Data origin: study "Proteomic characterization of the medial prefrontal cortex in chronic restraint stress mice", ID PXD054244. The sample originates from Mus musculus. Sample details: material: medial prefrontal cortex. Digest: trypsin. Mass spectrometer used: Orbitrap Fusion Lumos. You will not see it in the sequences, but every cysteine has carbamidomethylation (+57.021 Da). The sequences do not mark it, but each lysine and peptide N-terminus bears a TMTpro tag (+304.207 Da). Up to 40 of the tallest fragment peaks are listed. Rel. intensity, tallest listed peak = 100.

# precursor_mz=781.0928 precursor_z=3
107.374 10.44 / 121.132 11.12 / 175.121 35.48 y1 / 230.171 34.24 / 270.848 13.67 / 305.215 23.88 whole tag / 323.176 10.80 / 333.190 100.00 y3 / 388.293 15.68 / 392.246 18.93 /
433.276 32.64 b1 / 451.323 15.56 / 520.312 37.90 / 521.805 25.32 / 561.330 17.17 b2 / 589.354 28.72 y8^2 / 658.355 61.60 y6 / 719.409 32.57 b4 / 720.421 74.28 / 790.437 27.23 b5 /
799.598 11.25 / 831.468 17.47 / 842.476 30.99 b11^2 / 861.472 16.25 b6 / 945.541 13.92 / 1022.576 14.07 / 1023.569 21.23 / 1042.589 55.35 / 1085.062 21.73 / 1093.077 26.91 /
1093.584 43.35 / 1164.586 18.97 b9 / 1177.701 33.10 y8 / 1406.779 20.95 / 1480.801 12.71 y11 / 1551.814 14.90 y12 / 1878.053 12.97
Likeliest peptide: QQSAAASTDSKPIDASR [confident]
Mods: only the fixed ones
Chemical formula: C85[13C]14H167N25[15N]4O35
Calculated mass: 2340.2530 Da
Cleavages seen: 9 of 16
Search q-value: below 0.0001
Protein match: Aminoacyl tRNA synthase complex-interacting multifunctional protein 1 (Aimp1, P31230)
Stretches of unproven order: S3-A4, S7-D9, S10-K11, P12-D14, A15-S16